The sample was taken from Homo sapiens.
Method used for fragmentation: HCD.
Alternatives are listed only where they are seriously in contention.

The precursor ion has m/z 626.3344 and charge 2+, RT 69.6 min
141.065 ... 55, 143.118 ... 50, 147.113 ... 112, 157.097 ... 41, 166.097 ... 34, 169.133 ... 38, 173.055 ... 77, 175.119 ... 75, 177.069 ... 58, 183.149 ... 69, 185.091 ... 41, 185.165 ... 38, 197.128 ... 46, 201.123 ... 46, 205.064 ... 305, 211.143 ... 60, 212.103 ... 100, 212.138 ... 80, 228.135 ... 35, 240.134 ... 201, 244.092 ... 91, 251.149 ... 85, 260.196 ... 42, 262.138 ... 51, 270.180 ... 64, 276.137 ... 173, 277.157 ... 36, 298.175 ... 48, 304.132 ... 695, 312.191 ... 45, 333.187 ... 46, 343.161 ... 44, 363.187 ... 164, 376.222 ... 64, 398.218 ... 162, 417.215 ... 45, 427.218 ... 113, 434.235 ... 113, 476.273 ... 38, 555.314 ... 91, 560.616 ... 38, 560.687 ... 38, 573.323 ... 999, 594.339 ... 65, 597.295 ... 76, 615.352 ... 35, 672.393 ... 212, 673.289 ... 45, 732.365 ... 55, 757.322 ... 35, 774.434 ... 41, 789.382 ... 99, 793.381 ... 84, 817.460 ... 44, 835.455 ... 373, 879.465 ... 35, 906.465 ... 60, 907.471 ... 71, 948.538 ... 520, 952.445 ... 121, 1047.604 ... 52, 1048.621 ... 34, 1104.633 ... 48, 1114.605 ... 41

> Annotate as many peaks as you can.
147.113 = y1, 262.138 = y2, 363.187 = y3, 476.273 = y4, 573.323 = y5, 672.393 = y6, 835.455 = y7, 948.538 = y8, 1047.604 = y9, 1104.633 = y10, 205.064 = b2, 304.132 = b3, 417.215 = b4, 555.314 = y5-H2O, 141.065 = b2-CH4SO, 240.134 = b3-CH4SO, 615.352 = b6-CH4SO, 177.069 = a2, 276.137 = a3, 594.339 = prec-CH4SO^2+, 157.097 = int. GV, 169.133 = int. VP-CO, 183.149 = int. PL-CO, 197.128 = int. VP, 211.143 = int. PL, 270.180 = int. GVI, 312.191 = int. PLT, 376.222 = int. VIY, 427.218 = int. PLTD

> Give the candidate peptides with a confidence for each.
M[Oxidation]GVIYVPLTDK
Confidence in the match: 0.99

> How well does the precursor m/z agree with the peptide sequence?
The m/z calculates to 626.3363, so the error is -3.0 ppm.

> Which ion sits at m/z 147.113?
The signal at m/z 147.113 corresponds to y1, namely the last residue (K), charge 1+.

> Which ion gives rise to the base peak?
m/z 573.323 represents y5, namely the last 5 residues (PLTDK), charge 1+.

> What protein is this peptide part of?
Protein-L-isoaspartate(D-aspartate) O-methyltransferase (PCMT1, P22061), residues 209 to 219.